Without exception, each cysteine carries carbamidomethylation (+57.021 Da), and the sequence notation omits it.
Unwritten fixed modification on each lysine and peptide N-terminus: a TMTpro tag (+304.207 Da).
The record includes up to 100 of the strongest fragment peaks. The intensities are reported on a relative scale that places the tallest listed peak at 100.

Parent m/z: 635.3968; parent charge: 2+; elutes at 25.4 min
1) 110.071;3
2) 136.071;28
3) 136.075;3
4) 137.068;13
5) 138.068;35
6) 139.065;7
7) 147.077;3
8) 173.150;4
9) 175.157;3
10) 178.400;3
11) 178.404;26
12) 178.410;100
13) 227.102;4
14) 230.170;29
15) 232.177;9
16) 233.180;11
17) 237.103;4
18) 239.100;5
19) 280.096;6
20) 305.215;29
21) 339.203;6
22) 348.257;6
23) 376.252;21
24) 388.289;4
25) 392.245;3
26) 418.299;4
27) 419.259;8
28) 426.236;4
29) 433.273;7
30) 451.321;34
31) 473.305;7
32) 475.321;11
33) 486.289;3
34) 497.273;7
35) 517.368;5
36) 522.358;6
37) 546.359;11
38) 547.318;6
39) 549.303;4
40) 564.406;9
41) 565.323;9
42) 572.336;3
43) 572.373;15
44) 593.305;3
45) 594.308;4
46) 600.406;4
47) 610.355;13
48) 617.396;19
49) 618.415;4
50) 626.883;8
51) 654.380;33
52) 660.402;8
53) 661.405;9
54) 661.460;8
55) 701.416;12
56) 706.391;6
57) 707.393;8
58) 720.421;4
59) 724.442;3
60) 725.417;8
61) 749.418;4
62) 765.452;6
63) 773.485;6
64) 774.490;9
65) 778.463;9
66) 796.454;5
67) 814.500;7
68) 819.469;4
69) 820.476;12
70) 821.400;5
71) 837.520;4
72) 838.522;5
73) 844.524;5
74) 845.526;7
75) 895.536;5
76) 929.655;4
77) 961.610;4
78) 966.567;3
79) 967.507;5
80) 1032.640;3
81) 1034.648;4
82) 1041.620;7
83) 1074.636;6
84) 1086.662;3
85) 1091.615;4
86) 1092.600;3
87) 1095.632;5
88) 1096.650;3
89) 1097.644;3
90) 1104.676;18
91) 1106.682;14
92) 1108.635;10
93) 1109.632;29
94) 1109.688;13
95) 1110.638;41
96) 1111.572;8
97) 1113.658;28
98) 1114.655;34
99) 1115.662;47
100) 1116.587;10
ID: AVAAMAK
ID confidence: 70%
Alternative assignments: none of these (confidence 30%)
Precursor neutral mass: 1268.779 Da
Annotated peaks:
whole tag: 305.215
a1+: 348.257
b1+: 376.252
y1+: 451.321
b2+: 475.321
y2+: 522.358
b3+: 546.359
b4+: 617.396
parent-NH3++: 626.883
y4+: 724.442
b6+: 819.469

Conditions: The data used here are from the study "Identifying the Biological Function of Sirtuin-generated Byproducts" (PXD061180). The sample material stems from Homo sapiens. Experimental condition: strain: HCT116; material: cell lysate; extract: soluble fraction after 48-58 °C heat gradient; multiplexed treatments: water control, O-acetyl-ADP-ribose, ADP-ribose, nicotinamide, NAD, AMP (1 mM each). Digestion: trypsin. Data were collected with HCD fragmentation on Orbitrap Fusion Lumos.